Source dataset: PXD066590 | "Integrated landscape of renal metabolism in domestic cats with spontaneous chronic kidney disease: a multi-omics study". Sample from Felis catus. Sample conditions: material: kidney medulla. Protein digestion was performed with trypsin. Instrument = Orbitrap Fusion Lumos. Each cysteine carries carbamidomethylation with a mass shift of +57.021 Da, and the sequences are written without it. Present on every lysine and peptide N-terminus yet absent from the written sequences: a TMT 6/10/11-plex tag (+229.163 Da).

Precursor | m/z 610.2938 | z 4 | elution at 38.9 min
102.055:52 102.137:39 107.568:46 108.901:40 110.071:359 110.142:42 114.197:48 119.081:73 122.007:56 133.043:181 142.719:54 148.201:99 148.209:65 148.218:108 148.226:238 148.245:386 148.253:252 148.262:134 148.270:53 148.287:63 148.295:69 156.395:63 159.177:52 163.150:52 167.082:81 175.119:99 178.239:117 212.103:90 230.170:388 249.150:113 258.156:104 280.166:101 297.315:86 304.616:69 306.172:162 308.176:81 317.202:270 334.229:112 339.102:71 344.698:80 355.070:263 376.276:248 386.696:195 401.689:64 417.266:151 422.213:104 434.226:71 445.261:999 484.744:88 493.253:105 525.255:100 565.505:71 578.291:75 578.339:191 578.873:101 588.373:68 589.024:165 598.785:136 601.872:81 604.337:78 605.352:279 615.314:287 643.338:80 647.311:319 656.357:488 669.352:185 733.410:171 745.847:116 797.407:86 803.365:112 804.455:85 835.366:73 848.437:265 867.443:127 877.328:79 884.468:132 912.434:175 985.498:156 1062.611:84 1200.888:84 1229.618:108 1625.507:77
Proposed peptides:
- SQPNLDTCPFHDQPHLM(+15.99)R, probability 0.99
Share of listed intensity explained: 51% | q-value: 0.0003 | Order taken from the database: P3-N4, T7-C8, P14-M17
Peaks accounted for: b2+ (445.261); b4+ (656.357); whole tag (230.170); immonium H (110.071); y10++ (647.311); y10-CH4SO++ (615.314); y5-CH4SO+ (605.352); b1+ (317.202); y7-CH4SO+ (848.437); y5+ (669.352); immonium C(cam) (133.043); y7+ (912.434); y6-CH4SO+ (733.410); y8-CH4SO+ (985.498); a2+ (417.266); y9++ (598.785); b6+ (884.468); b6-NH3+ (867.443); y13-CH4SO++ (803.365); y10-CH4SO+ (1229.618); y8-CH4SO++ (493.253); y2-CH4SO+ (258.156); y8++ (525.255); y1+ (175.119); y6+ (797.407); y13++ (835.366)